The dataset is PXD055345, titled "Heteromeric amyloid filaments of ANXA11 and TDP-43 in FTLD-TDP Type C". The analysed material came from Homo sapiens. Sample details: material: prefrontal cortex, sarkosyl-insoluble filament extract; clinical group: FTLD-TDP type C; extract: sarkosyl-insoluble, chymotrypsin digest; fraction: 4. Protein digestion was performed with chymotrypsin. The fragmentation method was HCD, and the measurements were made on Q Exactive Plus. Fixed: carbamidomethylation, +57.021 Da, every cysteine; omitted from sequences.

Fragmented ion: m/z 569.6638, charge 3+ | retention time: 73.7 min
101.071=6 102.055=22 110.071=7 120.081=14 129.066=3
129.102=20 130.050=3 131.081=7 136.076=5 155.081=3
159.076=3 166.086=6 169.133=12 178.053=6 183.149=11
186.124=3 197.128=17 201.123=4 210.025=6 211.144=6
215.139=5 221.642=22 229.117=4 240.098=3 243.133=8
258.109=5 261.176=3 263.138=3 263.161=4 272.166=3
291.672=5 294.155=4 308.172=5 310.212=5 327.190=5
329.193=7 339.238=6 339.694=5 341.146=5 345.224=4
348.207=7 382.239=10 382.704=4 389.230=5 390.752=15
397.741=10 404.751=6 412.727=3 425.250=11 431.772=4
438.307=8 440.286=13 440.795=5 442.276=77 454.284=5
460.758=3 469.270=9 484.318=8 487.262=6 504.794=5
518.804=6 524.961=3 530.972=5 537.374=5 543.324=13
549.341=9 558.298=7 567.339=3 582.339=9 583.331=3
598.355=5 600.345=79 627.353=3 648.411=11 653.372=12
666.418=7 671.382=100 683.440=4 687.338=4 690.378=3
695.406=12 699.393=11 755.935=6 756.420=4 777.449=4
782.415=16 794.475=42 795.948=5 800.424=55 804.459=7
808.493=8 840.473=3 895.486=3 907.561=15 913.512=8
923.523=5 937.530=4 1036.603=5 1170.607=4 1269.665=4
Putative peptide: VPIKVEQIEAGTPGRL
Match confidence: high, 99%
PTMs: none
Formula: C76H131N21O23
Calculated mass: 1705.9727 Da
Bond coverage: 13 of 15
From protein: Thioredoxin reductase 1, cytoplasmic (TXNRD1, Q16881)
Residues: 402-417
Species: Homo sapiens
Annotated peaks:
mz,ion
101.071,immonium Q
102.055,immonium E
129.066,internal AG
131.081,internal GT-CO
155.081,internal PG
159.076,internal GT
169.133,a2
197.128,b2
201.123,internal VE-CO
211.144,b4-NH3^2+
215.139,internal IE-CO
221.642,y4^2+
229.117,internal VE
240.098,internal EQ-H2O
243.133,internal IE
258.109,internal EQ
263.161,y5-H2O^2+
272.166,y5^2+
291.672,y6-H2O^2+
310.212,b3
327.190,y7-H2O^2+
339.238,internal PIK
345.224,y3
389.230,b7-NH3^2+
397.741,b7^2+
425.250,y4-NH3
438.307,b4
442.276,y4
454.284,b8^2+
518.804,b9^2+
537.374,b5
543.324,y5
582.339,y6-H2O
600.345,y6
648.411,b6-H2O
653.372,y7-H2O
666.418,b6
671.382,y7
695.406,internal PIKVEQ
699.393,y13^2+
755.935,y14^2+
777.449,b7-NH3
782.415,y8-H2O
794.475,b7
795.948,y15-NH3^2+
800.424,y8
804.459,y15^2+
907.561,b8
913.512,y9
1036.603,b9
1170.607,y11